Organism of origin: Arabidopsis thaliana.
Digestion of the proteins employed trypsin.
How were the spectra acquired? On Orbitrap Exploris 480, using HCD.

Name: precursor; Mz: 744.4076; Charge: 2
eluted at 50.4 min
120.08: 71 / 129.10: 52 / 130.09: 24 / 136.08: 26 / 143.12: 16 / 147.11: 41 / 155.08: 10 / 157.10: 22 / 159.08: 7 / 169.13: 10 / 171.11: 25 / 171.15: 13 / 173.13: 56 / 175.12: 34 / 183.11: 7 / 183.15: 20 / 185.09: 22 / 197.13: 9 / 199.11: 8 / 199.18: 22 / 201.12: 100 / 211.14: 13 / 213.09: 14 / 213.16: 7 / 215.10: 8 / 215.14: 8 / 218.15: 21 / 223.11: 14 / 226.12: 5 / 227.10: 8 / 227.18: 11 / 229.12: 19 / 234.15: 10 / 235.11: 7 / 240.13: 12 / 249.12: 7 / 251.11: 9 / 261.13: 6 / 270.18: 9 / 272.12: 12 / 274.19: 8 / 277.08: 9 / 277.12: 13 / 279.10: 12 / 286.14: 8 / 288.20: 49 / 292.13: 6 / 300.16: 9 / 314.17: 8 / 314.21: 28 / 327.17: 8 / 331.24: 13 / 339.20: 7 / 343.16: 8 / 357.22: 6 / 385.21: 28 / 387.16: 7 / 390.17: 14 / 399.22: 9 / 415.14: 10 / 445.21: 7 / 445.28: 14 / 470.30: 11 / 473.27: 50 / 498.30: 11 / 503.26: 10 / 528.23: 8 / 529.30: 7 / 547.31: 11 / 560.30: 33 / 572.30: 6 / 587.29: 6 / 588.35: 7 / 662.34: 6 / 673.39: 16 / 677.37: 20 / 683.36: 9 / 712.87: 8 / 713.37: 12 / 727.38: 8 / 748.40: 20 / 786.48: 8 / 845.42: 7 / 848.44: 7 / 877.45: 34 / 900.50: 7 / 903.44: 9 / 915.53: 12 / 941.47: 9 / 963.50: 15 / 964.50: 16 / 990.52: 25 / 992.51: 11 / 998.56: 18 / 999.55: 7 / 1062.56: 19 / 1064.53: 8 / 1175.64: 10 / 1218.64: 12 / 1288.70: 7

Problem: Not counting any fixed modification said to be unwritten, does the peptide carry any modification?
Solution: No modifications to list.

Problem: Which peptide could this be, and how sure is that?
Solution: LGVDIIEAGFPAASK, 99%

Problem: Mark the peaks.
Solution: 147.11 is y1, 234.15 is y2, 473.27 is y5, 677.37 is y7, 748.40 is y8, 877.45 is y9, 990.52 is y10, 1218.64 is y12, 171.11 is b2, 270.18 is b3, 385.21 is b4, 498.30 is b5, 129.10 is y1-H2O, 130.09 is y1-NH3, 143.12 is a2, 357.22 is a4, 470.30 is a5, 240.13 is int PAA, 272.12 is int GVD, 327.17 is int PAAS, 120.08 is immonium F

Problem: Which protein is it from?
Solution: 2-isopropylmalate synthase 1, chloroplastic (IPMS1, Q9LPR4), residues 122 to 136; number of other genes with the same peptide: 6.

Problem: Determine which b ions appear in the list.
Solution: b2, b3, b4 and b5.

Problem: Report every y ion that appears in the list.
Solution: y1, y2, y5, y7, y8, y9, y10 and y12.

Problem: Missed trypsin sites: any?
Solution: Count: 0.